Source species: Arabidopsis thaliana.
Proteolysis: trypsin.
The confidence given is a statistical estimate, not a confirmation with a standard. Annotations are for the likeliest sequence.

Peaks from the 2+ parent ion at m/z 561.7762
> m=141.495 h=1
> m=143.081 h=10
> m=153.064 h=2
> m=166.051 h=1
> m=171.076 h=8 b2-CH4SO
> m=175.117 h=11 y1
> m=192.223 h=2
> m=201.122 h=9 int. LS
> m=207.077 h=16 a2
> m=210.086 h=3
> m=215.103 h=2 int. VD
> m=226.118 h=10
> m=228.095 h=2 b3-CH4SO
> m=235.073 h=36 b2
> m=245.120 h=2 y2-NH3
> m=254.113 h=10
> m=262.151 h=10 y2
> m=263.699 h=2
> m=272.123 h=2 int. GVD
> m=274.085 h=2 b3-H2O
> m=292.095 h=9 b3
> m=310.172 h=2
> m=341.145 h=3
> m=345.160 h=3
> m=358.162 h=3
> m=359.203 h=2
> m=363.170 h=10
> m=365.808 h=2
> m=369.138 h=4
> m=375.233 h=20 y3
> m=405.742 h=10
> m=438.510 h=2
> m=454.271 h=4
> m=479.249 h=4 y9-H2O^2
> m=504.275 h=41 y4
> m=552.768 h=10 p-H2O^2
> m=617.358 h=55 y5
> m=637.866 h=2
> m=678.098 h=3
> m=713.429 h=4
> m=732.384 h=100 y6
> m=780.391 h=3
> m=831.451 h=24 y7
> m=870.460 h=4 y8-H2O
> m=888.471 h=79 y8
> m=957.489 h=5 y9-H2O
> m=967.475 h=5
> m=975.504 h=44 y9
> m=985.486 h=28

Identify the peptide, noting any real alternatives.
1. M(ox)SGVDLELSR (confidence 99%)

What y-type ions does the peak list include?
y1, y2, y3, y4, y5, y6, y7, y8 and y9.

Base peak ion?
The peak at m/z 732.384 is y6: the last 6 residues (DLELSR), charge 1+.

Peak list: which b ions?
b2 and b3.

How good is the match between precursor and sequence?
The calculated m/z equals 561.7766; accordingly, the error equals -0.7 ppm.